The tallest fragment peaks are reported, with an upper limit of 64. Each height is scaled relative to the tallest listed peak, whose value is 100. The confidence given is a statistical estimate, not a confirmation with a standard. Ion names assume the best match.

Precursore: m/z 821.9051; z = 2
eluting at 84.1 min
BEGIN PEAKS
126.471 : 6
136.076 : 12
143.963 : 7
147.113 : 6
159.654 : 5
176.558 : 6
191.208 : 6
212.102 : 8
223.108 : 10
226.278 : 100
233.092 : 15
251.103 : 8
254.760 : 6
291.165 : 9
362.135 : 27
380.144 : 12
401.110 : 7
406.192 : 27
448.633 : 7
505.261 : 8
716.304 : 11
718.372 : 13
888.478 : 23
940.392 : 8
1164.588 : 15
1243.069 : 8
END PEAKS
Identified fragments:
imm Y	136.08
y1	147.11
a2	223.11
b2-H2O	233.09
b2	251.10
y3	291.17
b3-H2O	362.14
b3	380.14
y4	406.19
y5	505.26
y7	718.37
y9	888.48
y11	1164.59
ID: YSEVFEGINVVN[Deamidated]GSK 99%
Chemical formula: C73H111N17O26
Calculated monoisotopic mass: 1641.7886 Da
Cleavages seen: 9 of 14
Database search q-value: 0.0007
Protein match: non-specific serine/threonine protein kinase (CHLRE_14g619166v5, A0A2K3CXV1)
Protein positions: 60-74
Taxon: Chlamydomonas reinhardtii

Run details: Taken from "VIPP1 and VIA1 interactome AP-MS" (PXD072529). Organisms in this study: Synechocystis sp. PCC 6803 and Chlamydomonas reinhardtii. The sample: extract: co-immunoprecipitation eluate, in-gel trypsin digest. Digested with trypsin. Fragmentation by HCD.